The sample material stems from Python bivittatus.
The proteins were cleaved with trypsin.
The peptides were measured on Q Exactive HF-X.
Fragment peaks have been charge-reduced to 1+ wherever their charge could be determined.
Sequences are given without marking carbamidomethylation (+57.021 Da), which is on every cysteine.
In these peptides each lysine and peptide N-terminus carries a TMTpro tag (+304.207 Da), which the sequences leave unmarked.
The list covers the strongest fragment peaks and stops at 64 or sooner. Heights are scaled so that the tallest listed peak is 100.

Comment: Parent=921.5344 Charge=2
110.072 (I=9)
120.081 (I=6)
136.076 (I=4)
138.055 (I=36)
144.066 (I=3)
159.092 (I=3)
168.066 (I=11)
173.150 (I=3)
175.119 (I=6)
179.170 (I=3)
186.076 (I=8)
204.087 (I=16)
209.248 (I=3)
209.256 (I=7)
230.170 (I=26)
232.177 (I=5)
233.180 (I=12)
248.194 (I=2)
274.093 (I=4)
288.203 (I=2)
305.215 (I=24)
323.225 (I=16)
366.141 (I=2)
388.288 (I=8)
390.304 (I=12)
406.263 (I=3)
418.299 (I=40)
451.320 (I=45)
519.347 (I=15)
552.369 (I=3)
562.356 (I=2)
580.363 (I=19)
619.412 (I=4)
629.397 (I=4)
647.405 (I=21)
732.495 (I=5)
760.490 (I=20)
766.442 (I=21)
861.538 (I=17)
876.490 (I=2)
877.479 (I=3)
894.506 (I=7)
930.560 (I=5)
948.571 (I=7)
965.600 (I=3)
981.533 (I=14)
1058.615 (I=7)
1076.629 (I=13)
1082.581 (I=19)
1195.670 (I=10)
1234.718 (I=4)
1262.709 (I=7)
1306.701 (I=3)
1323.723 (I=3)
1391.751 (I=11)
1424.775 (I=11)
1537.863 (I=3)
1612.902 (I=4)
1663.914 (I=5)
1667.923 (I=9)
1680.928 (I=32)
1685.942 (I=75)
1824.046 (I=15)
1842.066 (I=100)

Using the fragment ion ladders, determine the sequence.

Precursor (2+) at m/z 921.5344: neutral mass 1841.054 Da.

y series | from C-terminus | start H2O + H+ (19.018):
y1 451.320: +432.302 = K(+304.21)
y2 580.363: +129.043 = E
y3 766.442: +186.079 = W
y4 894.506: +128.064 = Q
y5 981.533: +87.027 = S
y6 1082.581: +101.048 = T
y7 1195.670: +113.089 = L/I
y8 1323.723: +128.053 = Q
y9 1424.775: +101.052 = T
From: last y ion; to: whole peptide (MH+); difference: 417.29 = L/I with the terminal +304.21

b ions in order from the N-terminus, measured from a proton (1.007):
b1 418.299: +417.292 = L/I with the terminal +304.21
b2 519.347: +101.048 = T
b3 647.405: +128.058 = Q
b4 760.490: +113.085 = L/I
b5 861.538: +101.048 = T
b6 948.571: +87.033 = S
b7 1076.629: +128.058 = Q
b8 1262.709: +186.080 = W
b9 1391.751: +129.042 = E
What is left from the last b ion to MH+ less water: 432.30 = K(+304.21)

The sequence assigned to this spectrum is LTQLTSQWEK, and its computed mass is 1841.054 Da. The steps do not tell L from I, so the letters chosen there are not shown by the ladders.

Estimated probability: 99%
Explained peaks:
- 1842.066: precursor
- 451.320: y1
- 418.299: b1
- 305.215: intact tag
- 766.442: y3
- 647.405: b3
- 760.490: b4
- 1082.581: y6
- 580.363: y2
- 861.538: b5
- 519.347: b2
- 981.533: y5
- 1076.629: b7
- 390.304: a1
- 1424.775: y9
- 1391.751: b9
- 1195.670: y7
- 1058.615: b7-H2O
- 1262.709: b8
- 948.571: b6
- 894.506: y4
- 930.560: b6-H2O
- 732.495: a4
- 1234.718: a8
- 629.397: b3-H2O
- 619.412: a3
- 1323.723: y8
- 1306.701: y8-NH3
- 877.479: y4-NH3
- 159.092: imm. W
- 876.490: y4-H2O
- 562.356: y2-H2O